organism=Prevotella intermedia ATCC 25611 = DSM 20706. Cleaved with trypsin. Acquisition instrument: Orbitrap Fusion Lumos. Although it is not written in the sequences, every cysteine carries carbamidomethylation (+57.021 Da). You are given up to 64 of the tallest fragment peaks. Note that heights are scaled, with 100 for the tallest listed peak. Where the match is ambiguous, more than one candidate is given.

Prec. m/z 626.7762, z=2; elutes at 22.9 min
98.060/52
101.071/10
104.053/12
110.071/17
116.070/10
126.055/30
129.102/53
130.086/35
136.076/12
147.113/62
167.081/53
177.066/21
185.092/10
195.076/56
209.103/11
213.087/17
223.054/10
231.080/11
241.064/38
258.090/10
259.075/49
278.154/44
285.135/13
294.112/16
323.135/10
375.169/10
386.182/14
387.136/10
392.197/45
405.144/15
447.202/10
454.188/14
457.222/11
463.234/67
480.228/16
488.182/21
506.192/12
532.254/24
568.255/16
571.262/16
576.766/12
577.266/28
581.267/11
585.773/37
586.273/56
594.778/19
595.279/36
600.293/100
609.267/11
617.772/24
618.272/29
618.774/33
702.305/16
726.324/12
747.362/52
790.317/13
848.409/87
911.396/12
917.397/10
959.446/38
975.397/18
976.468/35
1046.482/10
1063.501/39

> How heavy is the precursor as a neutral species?
1251.538 Da [(m/z − 1.00728) × 2].

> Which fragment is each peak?
- Imm-Q, 101.071
- Imm-M, 104.053
- Imm-H, 110.071
- y1-H2O, 129.102
- y1-NH3, 130.086
- y1, 147.113
- int HA, 209.103
- b2-CH4SO, 213.087
- b2-H2O, 259.075
- y2, 278.154
- int FH, 285.135
- y3-NH3, 375.169
- int TFH, 386.182
- b3-H2O, 387.136
- y3, 392.197
- b3, 405.144
- int HANM, 454.188
- int TFHA, 457.222
- y4, 463.234
- y8-NH3^2, 480.228
- b4-H2O, 488.182
- b4, 506.192
- y9^2, 532.254
- p-CH4SO^2, 594.778
- y5, 600.293
- p-H2O^2, 617.772
- p-H2O^2 iso1, 618.272
- p-H2O^2 iso2, 618.774
- b6-CH4SO, 726.324
- y6, 747.362
- b6, 790.317
- y7, 848.409
- b8-CH4SO, 911.396
- y8-NH3, 959.446
- b8, 975.397
- y8, 976.468
- y9-NH3, 1046.482
- y9, 1063.501

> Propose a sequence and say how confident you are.
(ac)-M(ox)SQTFHANMK
Confidence: probable, 90%

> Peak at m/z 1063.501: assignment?
At m/z 1063.501: y9, corresponding to the last 9 residues (SQTFHANMK), charge 1+.